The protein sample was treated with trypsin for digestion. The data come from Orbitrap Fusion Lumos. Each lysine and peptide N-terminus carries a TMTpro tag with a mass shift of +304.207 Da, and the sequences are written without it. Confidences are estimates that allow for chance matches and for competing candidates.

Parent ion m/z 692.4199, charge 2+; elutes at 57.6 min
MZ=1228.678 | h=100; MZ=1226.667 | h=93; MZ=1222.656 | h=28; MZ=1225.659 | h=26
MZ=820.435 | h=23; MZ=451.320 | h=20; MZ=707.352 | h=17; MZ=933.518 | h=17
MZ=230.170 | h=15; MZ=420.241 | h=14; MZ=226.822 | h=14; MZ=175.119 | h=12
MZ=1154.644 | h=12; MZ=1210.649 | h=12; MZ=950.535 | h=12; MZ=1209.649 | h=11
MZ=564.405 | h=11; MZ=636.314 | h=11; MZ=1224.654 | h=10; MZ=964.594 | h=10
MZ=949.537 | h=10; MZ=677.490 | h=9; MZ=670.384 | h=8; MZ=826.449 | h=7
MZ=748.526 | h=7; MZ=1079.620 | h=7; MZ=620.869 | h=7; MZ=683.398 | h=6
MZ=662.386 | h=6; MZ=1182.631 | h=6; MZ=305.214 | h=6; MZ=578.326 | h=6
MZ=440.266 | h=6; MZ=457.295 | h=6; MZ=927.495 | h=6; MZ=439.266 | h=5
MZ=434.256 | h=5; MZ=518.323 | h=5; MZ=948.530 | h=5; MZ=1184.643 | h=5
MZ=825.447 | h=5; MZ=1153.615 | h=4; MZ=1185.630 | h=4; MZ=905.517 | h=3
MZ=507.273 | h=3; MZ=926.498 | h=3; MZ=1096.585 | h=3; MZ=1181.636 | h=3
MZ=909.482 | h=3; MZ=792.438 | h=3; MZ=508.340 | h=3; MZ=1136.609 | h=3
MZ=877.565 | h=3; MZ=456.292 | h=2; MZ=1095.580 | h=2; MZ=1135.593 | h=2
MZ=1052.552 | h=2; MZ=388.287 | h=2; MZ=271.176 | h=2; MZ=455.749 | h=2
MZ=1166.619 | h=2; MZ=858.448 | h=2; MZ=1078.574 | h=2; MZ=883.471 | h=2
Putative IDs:
1) DSEALLK: 0.99
PTMs: only the fixed ones | Chemical formula: C49[13C]14H108N10[15N]4O19 | Monoisotopic mass: 1382.8266 Da | Precursor error: -1.0 ppm | Intensity explained: 23% | Backbone bonds with an ion: 6 of 6 | Neutral mass: 1382.825 Da | Order taken from the database: none
What each peak is:
820.435: b5
451.320: y1
707.352: b4
933.518: b6
420.241: b1
564.405: y2
636.314: b3
964.594: y6
677.490: y3
748.526: y4
305.214: intact tag
507.273: b2
792.438: a5
877.565: y5